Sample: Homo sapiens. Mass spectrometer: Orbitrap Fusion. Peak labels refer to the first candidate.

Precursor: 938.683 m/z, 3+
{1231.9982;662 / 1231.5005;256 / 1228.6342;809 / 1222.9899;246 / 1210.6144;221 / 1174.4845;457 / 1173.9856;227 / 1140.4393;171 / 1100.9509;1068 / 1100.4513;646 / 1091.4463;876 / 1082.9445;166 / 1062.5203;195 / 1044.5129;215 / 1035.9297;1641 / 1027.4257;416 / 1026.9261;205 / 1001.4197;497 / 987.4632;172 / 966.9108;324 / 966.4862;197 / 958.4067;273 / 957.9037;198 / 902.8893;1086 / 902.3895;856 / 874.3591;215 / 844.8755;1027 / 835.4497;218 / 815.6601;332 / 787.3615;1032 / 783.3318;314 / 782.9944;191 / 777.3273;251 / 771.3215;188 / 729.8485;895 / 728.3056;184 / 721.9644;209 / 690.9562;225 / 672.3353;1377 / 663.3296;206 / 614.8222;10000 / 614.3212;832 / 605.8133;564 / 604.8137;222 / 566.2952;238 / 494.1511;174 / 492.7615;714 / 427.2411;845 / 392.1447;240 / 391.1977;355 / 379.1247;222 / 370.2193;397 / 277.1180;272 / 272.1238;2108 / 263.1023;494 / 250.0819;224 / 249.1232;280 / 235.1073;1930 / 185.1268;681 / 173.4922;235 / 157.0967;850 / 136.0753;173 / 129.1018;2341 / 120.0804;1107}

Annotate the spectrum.
y1+ at 185.1268 | y6++ at 370.2193 | y7++ at 427.2411 | y8++ at 492.7615 | y9++ at 566.2952 | y10+ at 1228.6342 | y10++ at 614.8222 | y11++ at 672.3353 | y12++ at 729.8485 | y13++ at 787.3615 | y14++ at 844.8755 | y15++ at 902.3895 | y16++ at 966.9108 | b2+ at 157.0967 | b3+ at 272.1238 | y10-H2O+ at 1210.6144 | y10-H2O++ at 605.8133 | y11-H2O++ at 663.3296 | y16-H2O++ at 957.9037 | y17-H3PO4++ at 1001.4197 | a2+ at 129.1018 | int. DF-CO at 235.1073 | int. FE-CO at 249.1232 | int. DF at 263.1023 | int. FE at 277.1180 | int. DFE at 392.1447 | immonium F at 120.0804 | y15++ isotope at 902.8893 | y16-H2O++ isotope at 958.4067

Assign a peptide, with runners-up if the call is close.
GVDFES[Phospho]S[Phospho]EDDDDDPFMNTSSLR[Label:13C(6)15N(4)]R[Label:13C(6)15N(4)]
Match confidence: confident
Next best: n/a

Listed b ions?
b2 and b3.

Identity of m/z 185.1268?
m/z 185.1268: y1+, the last residue (R), charge 1+.

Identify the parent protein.
Double-strand break repair protein MRE11 (MRE11, P49959), residues 683 to 705.

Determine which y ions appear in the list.
y1, y6, y7, y8, y9, y10, y11, y12, y13, y14, y15 and y16.